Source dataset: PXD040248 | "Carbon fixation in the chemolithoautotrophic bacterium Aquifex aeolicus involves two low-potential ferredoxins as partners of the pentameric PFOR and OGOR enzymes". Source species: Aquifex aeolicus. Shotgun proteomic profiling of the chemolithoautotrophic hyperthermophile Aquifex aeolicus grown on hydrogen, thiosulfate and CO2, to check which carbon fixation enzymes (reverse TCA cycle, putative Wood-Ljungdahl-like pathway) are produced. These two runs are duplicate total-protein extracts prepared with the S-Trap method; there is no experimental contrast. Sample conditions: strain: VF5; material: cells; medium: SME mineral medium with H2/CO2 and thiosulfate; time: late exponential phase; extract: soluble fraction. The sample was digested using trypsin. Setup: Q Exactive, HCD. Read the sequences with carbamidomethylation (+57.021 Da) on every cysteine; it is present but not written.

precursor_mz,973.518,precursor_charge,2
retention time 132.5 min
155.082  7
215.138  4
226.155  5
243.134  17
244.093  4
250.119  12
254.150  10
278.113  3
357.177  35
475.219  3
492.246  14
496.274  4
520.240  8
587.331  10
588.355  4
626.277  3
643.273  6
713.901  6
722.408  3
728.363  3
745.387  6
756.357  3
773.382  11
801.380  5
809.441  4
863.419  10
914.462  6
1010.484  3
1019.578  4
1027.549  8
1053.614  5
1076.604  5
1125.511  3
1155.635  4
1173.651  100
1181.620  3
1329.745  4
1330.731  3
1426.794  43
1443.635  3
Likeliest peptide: IENYPGVPGPLSGYELLK, 98%
Mods: none | Elemental formula: C91H140N20O27 | Calculated monoisotopic mass: 1945.0197 Da | Cleavages seen: 9 of 17 | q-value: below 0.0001 | Protein match: Thioredoxin reductase (trxB, O66790) | Protein positions: 56-73 | Species: Aquifex aeolicus | Stretches of unproven order: I1-E2, G6-V7, P10-L11, G13-K18
Peak identities: 155.08 internal-PG, 215.14 a2, 243.13 b2, 244.09 internal-EN, 250.12 internal-NY-CO, 254.15 internal-PGV, 278.11 internal-NY, 357.18 b3, 492.25 a4, 520.24 b4, 587.33 y11^2, 713.90 y14^2, 722.41 y6, 745.39 a7, 756.36 b7-NH3, 773.38 b7, 809.44 y7, 1019.58 y9, 1076.60 y10, 1155.64 y11-H2O, 1173.65 y11, 1329.75 y13, 1426.79 y14